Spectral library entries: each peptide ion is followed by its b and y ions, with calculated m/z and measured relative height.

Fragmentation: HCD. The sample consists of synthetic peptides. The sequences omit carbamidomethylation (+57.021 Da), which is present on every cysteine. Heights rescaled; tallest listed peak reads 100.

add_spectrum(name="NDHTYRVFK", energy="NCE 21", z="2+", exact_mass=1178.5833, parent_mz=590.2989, peaks=[(147.113,7,"y1"),(294.181,3,"y2"),(367.136,8,"b3"),(468.184,3,"b4"),(475.764,100,"y7^2"),(517.246,21,"b8^2"),(533.277,5,"y8^2"),(712.414,3,"y5"),(813.462,11,"y6"),(886.417,7,"b7"),(1033.485,6,"b8")])

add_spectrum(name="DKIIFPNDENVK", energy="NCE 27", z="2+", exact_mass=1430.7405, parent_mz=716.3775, peaks=[(147.113,6,"y1"),(244.129,42,"b2"),(246.181,2,"y2"),(357.213,53,"b3"),(360.224,5,"y3"),(408.198,1,"y7^2"),(470.297,34,"b4"),(481.733,3,"y8^2"),(489.267,9,"y4"),(593.791,1,"b10^2"),(594.817,1,"y10^2"),(604.294,2,"y5"),(617.366,26,"b5"),(643.325,1,"b11^2"),(658.864,8,"y11^2"),(714.419,1,"b6"),(718.337,3,"y6"),(815.389,100,"y7"),(943.488,3,"b8"),(962.458,85,"y8"),(1075.542,69,"y9"),(1186.574,2,"b10"),(1188.626,30,"y10"),(1285.642,3,"b11")])

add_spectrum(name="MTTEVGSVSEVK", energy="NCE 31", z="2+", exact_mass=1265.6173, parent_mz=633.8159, peaks=[(147.113,19,"y1"),(233.095,26,"b2"),(246.181,15,"y2"),(334.143,2,"b3"),(375.224,6,"y3"),(462.256,25,"y4"),(463.186,12,"b4"),(517.772,1,"y10^2"),(561.324,12,"y5"),(562.254,2,"b5"),(648.356,12,"y6"),(705.378,100,"y7"),(804.446,60,"y8"),(933.489,26,"y9"),(1034.536,45,"y10"),(1135.584,14,"y11")])

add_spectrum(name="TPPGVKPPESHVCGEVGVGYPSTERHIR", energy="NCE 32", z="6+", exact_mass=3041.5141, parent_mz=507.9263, peaks=[(175.119,8,"y1"),(199.108,9,"b2"),(288.203,1,"y2"),(291.185,3,"y4^2"),(296.160,1,"b3"),(332.518,19,"y8^3"),(353.182,1,"b4"),(355.706,1,"y5^2"),(386.872,1,"y9^3"),(406.230,3,"y6^2"),(425.262,2,"y3"),(449.746,15,"y7^2"),(452.250,3,"b5"),(481.906,3,"b14^3"),(498.273,100,"y8^2"),(524.921,6,"b15^3"),(557.943,2,"b16^3"),(576.951,3,"b17^3"),(579.804,5,"y9^2"),(608.315,39,"y10^2"),(613.830,2,"b12^2"),(639.320,1,"y17^3"),(657.849,2,"y11^2"),(686.360,5,"y12^2"),(693.845,1,"b13^2"),(722.356,2,"b14^2"),(778.379,1,"b23^3"),(786.877,15,"b15^2"),(789.382,1,"y21^3"),(836.412,2,"b16^2"),(864.922,15,"b17^2"),(1226.653,1,"b12")])